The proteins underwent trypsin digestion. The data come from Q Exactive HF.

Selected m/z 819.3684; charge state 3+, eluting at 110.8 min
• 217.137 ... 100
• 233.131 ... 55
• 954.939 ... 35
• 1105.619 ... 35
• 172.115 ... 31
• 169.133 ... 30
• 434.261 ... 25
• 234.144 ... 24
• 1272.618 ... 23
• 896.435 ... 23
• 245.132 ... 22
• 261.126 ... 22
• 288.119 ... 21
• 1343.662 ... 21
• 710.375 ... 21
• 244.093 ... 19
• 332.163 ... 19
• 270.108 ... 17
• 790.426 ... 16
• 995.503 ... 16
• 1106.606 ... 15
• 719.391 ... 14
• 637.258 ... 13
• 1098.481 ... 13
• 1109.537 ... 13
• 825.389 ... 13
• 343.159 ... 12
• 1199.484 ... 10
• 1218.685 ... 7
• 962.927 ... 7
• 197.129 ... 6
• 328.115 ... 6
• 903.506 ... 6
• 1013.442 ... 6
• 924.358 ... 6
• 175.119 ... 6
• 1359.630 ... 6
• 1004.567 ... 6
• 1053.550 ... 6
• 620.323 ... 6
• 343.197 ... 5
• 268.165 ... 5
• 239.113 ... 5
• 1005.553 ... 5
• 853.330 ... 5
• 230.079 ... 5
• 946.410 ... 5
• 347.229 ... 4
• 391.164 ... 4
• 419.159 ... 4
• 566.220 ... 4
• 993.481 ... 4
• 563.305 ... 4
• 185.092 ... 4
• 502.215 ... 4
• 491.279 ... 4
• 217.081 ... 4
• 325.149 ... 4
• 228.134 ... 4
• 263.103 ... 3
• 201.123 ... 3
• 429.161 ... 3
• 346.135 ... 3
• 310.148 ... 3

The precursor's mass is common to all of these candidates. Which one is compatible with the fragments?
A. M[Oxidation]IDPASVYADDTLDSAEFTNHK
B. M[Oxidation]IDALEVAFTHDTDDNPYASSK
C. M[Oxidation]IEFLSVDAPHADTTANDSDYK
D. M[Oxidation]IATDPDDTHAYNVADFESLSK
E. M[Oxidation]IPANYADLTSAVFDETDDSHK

D, i.e. M[Oxidation]IATDPDDTHAYNVADFESLSK. Number of matched b and y ions: 2 for A, 4 for B, 2 for C, 15 for D and 2 for E.

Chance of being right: 99%
Peak identities: 234.144 (y(2)), 347.229 (y(3)), 434.261 (y(4)), 563.305 (y(5)), 710.375 (y(6)), 825.389 (y(7)), 896.435 (y(8)), 995.503 (y(9)), 1109.537 (y(10)), 1272.618 (y(11)), 1343.662 (y(12)), 954.939 (y(17)^2+), 1098.481 (y(20)^2+), 261.126 (b(2)), 332.163 (b(3)), 946.410 (y(17)-NH3^2+), 197.129 (b(2)-CH4SO), 268.165 (b(3)-CH4SO), 233.131 (a(2)), 270.108 (int(ATD-H2O)), 288.119 (int(ATD)), 328.115 (int(DPD)), 429.161 (int(TDPD)), 566.220 (int(PDDTH)), 637.258 (int(PDDTHA))